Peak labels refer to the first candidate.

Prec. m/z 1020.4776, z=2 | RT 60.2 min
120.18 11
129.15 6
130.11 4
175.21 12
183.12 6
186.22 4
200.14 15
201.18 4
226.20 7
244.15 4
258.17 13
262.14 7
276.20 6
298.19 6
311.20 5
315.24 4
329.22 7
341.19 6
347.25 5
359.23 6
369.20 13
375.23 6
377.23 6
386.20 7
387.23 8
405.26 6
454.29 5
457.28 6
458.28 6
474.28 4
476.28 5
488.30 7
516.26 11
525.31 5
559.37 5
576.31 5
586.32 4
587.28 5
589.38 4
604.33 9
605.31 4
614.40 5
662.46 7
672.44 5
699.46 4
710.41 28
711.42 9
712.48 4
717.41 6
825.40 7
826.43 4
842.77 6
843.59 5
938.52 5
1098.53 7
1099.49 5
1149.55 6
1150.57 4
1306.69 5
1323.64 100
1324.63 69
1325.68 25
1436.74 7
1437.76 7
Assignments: 120.18 imm F | 175.21 y1 | 183.12 b2-NH3 | 200.14 b2 | 311.20 b3-H2O | 329.22 b3 | 369.20 b4-NH3 | 386.20 b4 | 457.28 b5 | 576.31 a6 | 586.32 b6-H2O | 587.28 b6-NH3 | 604.33 b6 | 662.46 y11²⁺ | 699.46 b7-H2O | 710.41 y6 | 711.42 y6 isotope | 717.41 b7 | 825.40 y7 | 826.43 y7 isotope | 938.52 y8 | 1098.53 y9 | 1099.49 y9 isotope | 1306.69 y11-NH3 | 1323.64 y11 | 1324.63 y11 isotope | 1436.74 y12 | 1437.76 y12 isotope
Leading candidate: AQEGAFIPQC(+57.02)LDSGLYDR
ID confidence: confident, 99%
Next best: -
Mods: carbamidomethylation on C10 | Elemental formula: C88H134N24O30S | Calculated mass: 2038.9418 Da | Mass error: -0.6 ppm | Intensity explained: 62% | Protein match: Thyroglobulin type-1 domain-containing protein (A0A913YJY1) | Protein's organism: Exaiptasia diaphana | Neutral mass: 2038.941 Da

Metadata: Sampled organism(s): Exaiptasia diaphana. Sample conditions: material: host tissue fraction (symbionts removed). Protease for the digest: trypsin. Instrument = Orbitrap Fusion Lumos; fragmentation = HCD. Expect fragment mass errors of up to 0.5 m/z.